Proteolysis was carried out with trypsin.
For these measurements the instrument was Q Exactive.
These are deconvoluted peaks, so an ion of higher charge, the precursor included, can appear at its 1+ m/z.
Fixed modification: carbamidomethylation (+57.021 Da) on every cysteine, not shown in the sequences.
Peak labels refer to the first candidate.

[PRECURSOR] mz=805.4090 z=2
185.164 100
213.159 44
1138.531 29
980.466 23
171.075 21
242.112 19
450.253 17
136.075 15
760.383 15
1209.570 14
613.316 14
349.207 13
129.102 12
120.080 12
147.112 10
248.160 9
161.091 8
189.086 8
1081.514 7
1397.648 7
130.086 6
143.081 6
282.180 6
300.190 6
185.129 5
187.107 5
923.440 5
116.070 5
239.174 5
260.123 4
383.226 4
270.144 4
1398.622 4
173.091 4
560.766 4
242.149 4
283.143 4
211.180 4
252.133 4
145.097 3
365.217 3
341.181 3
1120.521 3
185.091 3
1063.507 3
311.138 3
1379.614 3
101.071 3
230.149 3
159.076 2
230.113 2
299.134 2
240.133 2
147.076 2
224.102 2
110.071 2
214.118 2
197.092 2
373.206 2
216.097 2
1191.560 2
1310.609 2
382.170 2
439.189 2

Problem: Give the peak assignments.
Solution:
* 147.112 = y1
* 248.160 = y2
* 349.207 = y3
* 450.253 = y4
* 613.316 = y5
* 760.383 = y6
* 923.440 = y7
* 980.466 = y8
* 1081.514 = y9
* 1138.531 = y10
* 1209.570 = y11
* 1310.609 = y12
* 1397.648 = y13
* 213.159 = b2
* 300.190 = b3
* 129.102 = y1-H2O
* 130.086 = y1-NH3
* 230.149 = y2-H2O
* 1063.507 = y9-H2O
* 1120.521 = y10-H2O
* 560.766 = y10-H2O++
* 1191.560 = y11-H2O
* 282.180 = b3-H2O
* 383.226 = b4-H2O
* 185.164 = a2
* 145.097 = int. TA-CO
* 159.076 = int. GT
* 161.091 = int. ST-CO
* 171.075 = int. ST-H2O
* 173.091 = int. TA
* 187.107 = int. VS
* 189.086 = int. ST
* 216.097 = int. GTG
* 230.113 = int. TAG
* 242.112 = int. STA-H2O
* 260.123 = int. STA
* 283.143 = int. YF-CO
* 311.138 = int. YF
* 120.080 = immonium F
* 136.075 = immonium Y

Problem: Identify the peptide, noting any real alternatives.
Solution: LVSTAGTGYFYTTTK
Confidence: confident, 99%

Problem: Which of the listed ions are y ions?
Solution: y1, y2, y3, y4, y5, y6, y7, y8, y9, y10, y11, y12 and y13.

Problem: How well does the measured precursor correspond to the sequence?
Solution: A theoretical m/z of 805.4090 puts the error at -0.1 ppm.

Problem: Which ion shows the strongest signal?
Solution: m/z 185.164, ion a2, the first 2 residues (LV), charge 1+, minus CO.

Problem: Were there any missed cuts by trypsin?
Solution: Zero.